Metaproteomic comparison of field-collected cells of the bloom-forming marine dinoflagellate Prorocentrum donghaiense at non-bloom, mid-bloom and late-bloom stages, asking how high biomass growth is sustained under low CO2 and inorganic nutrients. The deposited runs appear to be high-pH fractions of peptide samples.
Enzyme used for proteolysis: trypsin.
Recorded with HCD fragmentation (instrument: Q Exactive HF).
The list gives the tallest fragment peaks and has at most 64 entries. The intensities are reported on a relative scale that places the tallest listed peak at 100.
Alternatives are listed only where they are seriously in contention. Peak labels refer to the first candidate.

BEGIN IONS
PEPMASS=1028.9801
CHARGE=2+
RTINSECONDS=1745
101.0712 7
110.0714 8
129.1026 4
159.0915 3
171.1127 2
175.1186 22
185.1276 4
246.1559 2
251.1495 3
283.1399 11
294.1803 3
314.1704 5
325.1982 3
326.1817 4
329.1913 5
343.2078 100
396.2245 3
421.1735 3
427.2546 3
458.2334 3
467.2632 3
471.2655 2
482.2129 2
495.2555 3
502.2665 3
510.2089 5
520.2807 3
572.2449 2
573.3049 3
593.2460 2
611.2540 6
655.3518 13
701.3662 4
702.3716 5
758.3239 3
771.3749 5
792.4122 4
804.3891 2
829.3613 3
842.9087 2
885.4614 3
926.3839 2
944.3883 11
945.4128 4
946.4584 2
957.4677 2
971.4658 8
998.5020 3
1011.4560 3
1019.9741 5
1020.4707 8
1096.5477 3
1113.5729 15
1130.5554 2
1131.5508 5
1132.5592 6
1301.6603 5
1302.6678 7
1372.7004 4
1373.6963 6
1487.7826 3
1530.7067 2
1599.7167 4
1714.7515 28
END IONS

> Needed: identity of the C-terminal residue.
Arginine, R.

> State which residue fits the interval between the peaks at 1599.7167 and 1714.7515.
The spacing of 115.0348 matches aspartate (D), whose residue mass is 115.0269.

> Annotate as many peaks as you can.
175.1186 [y1 +R] | 246.1559 [y2 +A] | 343.2078 [y3 +P] | 458.2334 [y4 +D] | 1113.5729 [y11] | 842.9087 [y16^2] | 971.4658 [y18^2 +AW] | 510.2089 [b4] | 611.2540 [b5 +T] | 758.3239 [b6 +F] | 829.3613 [b7 +A] | 944.3883 [b8 +D] | 1599.7167 [b15] | 1714.7515 [b16 +D] | 325.1982 [y3-H2O] | 326.1817 [y3-NH3] | 1096.5477 [y11-NH3] | 593.2460 [b5-H2O] | 926.3839 [b8-H2O] | 482.2129 [a4] | 1019.9741 [precursor-H2O^2] | 1020.4707 [precursor-NH3^2] | 101.0712 [immonium Q] | 110.0714 [immonium H] | 159.0915 [immonium W]

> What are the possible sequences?
DAWHTFADTQGGGVRDPAR
Estimated probability: 0.99

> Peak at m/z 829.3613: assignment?
m/z 829.3613 = b7; the first 7 residues (DAWHTFA), charge 1+.

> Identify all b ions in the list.
b4, b5, b6, b7, b8, b15 and b16.

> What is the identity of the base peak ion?
m/z 343.2078 corresponds to y3, i.e. the last 3 residues (PAR), charge 1+.

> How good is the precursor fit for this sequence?
The deviation from the calculated m/z of 1028.9828 is -2.6 ppm.